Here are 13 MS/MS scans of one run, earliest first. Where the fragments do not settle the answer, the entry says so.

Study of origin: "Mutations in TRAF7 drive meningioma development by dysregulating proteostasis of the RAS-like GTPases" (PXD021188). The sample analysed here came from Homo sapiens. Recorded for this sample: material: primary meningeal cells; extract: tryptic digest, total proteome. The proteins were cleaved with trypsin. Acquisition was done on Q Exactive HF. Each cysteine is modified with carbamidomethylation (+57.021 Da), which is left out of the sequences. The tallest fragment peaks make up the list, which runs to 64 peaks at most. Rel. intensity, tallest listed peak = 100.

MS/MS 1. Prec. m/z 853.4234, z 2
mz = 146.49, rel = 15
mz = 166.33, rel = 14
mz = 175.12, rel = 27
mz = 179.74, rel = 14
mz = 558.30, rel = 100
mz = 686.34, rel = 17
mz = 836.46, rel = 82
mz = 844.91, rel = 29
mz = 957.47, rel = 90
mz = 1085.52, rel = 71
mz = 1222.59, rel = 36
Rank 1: QVQQHQGNLDASGPAR (90%)
PTMs: none
Error: +1.8 ppm
Neutral mass: 1704.832 Da
Assigned peaks:
558.30  y6
957.47  y10
1085.52  y11
1222.59  y12
844.91  parent-NH3²⁺
175.12  y1

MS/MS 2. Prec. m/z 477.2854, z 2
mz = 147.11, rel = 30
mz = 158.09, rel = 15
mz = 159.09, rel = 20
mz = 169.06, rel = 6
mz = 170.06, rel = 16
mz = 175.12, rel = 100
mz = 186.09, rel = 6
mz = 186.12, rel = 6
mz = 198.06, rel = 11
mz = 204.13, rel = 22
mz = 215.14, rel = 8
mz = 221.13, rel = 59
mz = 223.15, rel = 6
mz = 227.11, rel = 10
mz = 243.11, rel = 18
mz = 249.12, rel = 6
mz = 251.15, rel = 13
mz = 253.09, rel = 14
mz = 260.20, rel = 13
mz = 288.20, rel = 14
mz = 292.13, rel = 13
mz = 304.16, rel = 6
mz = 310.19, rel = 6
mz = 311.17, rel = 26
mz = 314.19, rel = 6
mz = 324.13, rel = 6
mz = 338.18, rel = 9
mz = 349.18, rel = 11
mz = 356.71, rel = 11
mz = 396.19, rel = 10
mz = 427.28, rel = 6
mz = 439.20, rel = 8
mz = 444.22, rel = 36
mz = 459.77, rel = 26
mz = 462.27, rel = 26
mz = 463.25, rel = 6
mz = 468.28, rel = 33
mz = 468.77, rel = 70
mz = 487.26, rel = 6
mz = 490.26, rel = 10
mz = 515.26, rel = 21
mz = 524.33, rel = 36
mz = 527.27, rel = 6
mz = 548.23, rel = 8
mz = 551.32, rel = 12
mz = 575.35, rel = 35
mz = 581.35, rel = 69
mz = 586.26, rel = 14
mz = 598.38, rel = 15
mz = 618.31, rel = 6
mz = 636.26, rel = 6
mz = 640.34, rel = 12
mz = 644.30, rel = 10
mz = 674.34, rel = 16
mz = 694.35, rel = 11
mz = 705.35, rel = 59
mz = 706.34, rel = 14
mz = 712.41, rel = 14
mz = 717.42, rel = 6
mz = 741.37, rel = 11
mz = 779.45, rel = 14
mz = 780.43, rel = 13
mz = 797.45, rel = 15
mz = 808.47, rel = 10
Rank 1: unidentified
Neutral mass: 952.556 Da

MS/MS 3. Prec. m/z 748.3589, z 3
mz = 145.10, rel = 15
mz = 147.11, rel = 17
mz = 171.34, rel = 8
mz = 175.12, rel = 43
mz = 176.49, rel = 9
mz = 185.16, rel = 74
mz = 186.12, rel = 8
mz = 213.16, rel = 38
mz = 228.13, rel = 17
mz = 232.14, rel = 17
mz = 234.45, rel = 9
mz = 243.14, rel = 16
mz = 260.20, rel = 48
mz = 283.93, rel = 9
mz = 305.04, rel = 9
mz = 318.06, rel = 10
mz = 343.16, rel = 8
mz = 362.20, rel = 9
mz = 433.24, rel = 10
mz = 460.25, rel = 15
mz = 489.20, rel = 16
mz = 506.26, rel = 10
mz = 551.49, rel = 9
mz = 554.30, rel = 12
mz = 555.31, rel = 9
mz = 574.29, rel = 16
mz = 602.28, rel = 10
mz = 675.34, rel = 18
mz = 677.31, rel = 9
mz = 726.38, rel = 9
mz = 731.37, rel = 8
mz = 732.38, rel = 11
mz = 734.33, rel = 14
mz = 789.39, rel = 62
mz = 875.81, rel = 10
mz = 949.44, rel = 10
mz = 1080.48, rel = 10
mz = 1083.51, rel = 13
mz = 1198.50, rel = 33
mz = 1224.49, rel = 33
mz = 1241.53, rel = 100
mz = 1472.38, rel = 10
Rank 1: not identified
Neutral mass: 2242.055 Da

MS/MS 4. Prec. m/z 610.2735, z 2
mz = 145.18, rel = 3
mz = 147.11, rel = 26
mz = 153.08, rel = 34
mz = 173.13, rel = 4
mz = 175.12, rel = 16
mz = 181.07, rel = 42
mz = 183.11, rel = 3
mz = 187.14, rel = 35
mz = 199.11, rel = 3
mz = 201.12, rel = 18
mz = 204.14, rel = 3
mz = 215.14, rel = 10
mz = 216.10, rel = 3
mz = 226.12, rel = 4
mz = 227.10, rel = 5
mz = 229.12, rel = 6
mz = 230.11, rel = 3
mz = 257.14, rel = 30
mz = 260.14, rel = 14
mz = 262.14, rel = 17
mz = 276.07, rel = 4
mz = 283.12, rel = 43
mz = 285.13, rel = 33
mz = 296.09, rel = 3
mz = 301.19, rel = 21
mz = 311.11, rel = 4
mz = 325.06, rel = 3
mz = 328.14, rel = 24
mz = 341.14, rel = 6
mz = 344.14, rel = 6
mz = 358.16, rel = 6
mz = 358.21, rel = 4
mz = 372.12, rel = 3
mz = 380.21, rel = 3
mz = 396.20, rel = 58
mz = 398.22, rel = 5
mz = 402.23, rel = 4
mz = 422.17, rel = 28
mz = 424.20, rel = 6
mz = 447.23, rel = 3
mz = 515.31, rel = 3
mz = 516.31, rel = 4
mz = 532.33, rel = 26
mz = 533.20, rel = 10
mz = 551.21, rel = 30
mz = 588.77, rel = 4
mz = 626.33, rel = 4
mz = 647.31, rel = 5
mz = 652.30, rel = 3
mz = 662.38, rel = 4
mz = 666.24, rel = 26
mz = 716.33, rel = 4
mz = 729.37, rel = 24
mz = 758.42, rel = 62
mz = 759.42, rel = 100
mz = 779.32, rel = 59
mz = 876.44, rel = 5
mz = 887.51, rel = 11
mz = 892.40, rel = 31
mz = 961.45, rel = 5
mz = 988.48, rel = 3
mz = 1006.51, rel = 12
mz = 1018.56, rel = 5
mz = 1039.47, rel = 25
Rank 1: no reliable match
Neutral mass: 1218.532 Da

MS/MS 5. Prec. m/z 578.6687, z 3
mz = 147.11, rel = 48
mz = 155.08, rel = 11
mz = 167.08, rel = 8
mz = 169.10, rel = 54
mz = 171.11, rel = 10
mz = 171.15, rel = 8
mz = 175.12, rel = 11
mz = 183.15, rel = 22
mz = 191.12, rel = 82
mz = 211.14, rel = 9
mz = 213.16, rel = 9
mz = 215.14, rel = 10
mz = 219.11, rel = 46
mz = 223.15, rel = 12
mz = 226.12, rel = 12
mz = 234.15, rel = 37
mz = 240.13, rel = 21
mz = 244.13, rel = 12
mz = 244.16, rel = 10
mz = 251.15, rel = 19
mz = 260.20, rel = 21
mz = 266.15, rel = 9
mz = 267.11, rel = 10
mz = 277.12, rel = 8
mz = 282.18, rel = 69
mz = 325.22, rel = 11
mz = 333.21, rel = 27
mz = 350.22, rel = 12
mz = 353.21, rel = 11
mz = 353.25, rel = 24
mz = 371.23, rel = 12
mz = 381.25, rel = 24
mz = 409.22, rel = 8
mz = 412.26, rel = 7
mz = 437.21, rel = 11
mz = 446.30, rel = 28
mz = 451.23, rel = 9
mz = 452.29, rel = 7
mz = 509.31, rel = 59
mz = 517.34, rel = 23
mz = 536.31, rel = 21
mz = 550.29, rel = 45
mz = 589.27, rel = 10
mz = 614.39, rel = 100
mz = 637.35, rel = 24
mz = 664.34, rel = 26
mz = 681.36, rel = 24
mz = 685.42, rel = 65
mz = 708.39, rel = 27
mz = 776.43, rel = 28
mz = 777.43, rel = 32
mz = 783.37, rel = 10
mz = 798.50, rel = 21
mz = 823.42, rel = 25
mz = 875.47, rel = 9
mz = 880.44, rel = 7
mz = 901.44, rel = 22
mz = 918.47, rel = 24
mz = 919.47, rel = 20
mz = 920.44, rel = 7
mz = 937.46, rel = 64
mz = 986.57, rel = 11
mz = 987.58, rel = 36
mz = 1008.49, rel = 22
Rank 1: not identified
Neutral mass: 1732.984 Da

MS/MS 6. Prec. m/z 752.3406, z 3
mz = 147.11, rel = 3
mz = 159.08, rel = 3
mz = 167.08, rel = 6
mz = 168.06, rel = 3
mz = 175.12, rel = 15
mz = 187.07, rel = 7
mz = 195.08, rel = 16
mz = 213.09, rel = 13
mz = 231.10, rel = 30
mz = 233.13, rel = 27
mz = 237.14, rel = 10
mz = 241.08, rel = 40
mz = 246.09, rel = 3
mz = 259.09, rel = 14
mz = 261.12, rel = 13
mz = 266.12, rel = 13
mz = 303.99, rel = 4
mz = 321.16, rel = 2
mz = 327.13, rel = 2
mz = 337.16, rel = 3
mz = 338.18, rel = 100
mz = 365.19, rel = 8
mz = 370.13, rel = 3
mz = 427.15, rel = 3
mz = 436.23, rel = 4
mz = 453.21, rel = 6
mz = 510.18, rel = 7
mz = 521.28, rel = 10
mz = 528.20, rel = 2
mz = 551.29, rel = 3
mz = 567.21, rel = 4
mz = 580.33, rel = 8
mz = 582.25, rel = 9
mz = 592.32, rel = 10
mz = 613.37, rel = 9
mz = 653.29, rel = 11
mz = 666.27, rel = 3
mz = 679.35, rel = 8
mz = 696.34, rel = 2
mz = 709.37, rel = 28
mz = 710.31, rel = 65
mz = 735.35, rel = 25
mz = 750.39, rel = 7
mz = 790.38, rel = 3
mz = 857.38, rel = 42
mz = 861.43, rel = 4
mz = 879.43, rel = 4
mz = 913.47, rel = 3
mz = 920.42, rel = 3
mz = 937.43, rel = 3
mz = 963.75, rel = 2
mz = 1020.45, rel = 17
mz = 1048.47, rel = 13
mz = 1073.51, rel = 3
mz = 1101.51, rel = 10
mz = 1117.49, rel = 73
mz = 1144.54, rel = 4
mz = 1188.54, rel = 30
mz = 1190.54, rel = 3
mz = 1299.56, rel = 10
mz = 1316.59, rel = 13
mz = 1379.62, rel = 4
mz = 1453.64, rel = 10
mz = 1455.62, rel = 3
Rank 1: no confident match
Neutral mass: 2254.000 Da

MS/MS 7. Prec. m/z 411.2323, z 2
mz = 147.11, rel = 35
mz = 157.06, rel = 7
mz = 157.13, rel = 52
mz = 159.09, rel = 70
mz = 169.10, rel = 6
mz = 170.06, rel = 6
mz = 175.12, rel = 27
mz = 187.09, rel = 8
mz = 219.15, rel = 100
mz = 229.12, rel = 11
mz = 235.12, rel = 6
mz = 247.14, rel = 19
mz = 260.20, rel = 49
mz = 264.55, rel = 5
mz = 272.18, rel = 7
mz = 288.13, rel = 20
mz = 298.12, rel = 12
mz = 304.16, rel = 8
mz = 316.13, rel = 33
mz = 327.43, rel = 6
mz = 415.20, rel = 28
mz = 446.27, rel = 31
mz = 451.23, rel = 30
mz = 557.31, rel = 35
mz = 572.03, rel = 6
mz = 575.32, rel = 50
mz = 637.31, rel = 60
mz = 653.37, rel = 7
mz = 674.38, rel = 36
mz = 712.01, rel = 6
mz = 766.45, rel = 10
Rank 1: unknown
Neutral mass: 820.450 Da

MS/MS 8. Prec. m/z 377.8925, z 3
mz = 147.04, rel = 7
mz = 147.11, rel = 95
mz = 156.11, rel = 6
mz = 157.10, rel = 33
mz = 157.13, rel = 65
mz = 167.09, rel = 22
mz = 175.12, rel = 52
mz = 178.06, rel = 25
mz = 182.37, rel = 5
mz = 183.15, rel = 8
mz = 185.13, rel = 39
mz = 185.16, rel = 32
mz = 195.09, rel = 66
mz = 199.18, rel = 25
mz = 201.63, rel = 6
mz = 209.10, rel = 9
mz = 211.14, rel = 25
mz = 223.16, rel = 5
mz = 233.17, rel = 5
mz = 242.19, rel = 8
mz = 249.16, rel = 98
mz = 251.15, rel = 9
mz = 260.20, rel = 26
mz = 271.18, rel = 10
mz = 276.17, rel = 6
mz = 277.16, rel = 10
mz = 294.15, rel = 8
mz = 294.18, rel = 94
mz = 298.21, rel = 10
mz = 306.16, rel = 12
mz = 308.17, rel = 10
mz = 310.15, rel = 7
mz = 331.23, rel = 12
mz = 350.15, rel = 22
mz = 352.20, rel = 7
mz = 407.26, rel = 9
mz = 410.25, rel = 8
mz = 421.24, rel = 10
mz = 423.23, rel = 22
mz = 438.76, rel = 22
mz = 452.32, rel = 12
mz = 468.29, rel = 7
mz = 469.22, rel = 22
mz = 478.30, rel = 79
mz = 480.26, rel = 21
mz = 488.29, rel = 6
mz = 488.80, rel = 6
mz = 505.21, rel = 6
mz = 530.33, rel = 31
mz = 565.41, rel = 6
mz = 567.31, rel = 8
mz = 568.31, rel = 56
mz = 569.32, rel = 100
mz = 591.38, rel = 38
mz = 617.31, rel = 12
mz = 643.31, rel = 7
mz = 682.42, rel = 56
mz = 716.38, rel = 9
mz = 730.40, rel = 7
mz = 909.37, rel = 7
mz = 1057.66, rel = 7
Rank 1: no confident match
Neutral mass: 1130.656 Da

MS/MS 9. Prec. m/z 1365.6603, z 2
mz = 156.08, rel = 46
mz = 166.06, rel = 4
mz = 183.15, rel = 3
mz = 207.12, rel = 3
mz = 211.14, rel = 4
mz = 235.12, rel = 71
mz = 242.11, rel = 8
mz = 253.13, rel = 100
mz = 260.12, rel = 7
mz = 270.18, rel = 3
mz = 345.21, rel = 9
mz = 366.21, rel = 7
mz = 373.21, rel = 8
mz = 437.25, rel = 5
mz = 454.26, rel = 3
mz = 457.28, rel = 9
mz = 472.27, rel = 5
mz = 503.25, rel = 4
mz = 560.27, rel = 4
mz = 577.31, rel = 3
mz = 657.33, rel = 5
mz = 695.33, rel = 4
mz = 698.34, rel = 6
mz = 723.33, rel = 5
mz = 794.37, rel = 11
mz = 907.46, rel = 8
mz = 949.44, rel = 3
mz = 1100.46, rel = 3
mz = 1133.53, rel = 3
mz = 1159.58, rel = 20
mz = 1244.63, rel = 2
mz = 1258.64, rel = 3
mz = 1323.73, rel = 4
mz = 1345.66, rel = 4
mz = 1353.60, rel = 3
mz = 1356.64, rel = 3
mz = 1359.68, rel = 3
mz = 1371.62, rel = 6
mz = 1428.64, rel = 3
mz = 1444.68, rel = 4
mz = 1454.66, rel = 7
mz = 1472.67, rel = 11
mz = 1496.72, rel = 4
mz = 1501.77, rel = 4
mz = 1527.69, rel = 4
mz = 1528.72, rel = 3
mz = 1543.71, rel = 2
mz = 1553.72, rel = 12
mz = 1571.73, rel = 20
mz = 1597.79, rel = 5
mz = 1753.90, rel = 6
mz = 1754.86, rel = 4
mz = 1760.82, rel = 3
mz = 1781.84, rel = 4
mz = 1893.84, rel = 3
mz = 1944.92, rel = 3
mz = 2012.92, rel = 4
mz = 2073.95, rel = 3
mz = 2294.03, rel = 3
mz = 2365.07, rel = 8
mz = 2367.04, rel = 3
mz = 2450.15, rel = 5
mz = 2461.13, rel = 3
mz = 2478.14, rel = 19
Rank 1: unassigned
Neutral mass: 2729.306 Da

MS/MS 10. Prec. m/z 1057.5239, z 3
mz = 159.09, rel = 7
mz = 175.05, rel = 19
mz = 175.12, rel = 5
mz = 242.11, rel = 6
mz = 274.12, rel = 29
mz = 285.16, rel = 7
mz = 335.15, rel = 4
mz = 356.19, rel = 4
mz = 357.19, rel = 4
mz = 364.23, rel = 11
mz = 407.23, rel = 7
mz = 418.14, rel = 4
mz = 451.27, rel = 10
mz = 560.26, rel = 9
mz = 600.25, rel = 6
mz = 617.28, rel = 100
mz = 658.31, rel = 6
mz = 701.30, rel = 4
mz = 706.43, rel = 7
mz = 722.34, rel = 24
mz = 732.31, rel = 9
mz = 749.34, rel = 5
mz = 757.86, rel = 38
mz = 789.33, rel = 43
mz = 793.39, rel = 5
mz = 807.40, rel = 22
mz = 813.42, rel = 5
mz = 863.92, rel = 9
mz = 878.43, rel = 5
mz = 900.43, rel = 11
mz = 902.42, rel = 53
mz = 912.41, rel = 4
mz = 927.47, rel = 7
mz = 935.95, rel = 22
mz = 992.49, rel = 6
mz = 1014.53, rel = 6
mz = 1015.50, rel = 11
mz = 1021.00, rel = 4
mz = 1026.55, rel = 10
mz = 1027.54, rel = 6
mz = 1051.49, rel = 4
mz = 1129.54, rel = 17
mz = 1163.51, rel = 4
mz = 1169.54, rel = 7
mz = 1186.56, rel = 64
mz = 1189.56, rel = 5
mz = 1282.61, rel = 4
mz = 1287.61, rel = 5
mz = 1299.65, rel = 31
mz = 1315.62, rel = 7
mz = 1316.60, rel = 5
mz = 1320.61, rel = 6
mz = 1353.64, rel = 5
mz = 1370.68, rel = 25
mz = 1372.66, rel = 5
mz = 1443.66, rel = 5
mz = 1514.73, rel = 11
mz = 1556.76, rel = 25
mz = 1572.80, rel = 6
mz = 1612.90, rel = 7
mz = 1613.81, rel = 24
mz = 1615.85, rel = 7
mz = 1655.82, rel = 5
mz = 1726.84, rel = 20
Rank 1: no peptide assigned
Neutral mass: 3169.550 Da

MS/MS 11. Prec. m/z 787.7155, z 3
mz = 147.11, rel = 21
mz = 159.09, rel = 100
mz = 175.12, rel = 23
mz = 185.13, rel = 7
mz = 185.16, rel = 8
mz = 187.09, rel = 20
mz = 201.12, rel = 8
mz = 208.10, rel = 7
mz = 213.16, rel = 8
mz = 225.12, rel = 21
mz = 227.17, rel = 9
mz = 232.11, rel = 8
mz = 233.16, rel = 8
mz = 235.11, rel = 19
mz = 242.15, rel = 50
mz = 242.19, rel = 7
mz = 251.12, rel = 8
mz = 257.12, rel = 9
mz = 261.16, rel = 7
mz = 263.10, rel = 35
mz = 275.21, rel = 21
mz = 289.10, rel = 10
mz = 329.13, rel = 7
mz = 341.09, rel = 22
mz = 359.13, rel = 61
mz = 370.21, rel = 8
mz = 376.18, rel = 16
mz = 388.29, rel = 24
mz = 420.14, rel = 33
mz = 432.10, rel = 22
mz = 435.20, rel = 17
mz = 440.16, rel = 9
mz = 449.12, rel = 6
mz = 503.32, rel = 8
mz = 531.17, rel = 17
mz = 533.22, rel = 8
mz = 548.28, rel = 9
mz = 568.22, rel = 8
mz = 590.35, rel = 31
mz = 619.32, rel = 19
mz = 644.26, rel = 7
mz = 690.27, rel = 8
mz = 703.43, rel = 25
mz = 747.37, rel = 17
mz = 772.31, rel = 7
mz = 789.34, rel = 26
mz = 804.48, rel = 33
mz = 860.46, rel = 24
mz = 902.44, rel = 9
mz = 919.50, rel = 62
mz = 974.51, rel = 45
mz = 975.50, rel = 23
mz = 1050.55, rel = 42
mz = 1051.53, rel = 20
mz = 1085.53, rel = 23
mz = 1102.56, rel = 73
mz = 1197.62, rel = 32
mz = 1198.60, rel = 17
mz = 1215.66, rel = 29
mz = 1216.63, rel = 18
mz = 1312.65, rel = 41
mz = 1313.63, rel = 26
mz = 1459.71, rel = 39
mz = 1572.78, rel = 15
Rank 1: no confident match
Neutral mass: 2360.125 Da

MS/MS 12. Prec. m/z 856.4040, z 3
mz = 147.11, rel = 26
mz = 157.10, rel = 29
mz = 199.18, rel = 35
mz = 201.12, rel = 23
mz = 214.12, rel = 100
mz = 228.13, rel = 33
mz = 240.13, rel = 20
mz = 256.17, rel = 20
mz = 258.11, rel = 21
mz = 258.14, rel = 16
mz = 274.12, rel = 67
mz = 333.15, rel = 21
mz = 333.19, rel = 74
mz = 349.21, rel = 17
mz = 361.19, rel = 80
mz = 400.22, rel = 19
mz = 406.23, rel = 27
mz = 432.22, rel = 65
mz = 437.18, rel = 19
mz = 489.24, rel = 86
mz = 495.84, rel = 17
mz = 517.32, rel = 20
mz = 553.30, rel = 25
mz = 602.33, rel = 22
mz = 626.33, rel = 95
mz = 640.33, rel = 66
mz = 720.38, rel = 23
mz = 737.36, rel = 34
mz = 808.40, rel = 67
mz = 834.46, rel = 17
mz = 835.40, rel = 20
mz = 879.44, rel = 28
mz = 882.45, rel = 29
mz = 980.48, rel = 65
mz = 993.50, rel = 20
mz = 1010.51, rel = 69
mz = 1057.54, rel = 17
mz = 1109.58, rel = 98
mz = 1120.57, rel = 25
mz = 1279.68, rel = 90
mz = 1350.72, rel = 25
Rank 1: not identified
Neutral mass: 2566.190 Da

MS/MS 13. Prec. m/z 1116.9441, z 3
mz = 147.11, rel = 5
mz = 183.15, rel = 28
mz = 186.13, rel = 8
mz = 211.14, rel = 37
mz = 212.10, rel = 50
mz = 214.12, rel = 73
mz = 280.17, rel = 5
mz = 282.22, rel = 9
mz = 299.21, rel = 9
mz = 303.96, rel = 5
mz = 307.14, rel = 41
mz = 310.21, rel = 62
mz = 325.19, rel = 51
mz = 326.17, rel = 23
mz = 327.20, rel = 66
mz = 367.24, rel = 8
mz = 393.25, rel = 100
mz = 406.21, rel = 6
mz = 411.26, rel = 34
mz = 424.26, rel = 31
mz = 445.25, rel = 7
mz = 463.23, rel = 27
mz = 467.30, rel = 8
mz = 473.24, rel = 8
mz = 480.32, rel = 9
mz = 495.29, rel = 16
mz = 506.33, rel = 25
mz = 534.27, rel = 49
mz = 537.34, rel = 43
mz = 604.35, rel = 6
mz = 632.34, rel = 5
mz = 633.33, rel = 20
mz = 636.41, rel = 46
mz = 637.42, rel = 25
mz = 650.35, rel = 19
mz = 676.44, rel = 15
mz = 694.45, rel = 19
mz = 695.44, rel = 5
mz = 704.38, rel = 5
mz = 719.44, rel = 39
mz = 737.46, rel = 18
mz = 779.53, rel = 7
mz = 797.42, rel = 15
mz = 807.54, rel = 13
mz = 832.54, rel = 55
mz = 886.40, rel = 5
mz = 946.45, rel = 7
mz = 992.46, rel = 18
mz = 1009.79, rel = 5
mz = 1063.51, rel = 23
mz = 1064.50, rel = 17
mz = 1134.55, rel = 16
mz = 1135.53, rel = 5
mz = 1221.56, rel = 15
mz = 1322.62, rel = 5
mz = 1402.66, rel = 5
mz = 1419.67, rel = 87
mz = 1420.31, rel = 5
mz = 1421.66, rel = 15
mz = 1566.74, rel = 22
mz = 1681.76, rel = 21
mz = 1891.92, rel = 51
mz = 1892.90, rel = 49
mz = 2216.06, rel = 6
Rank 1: no peptide assigned
Neutral mass: 3347.810 Da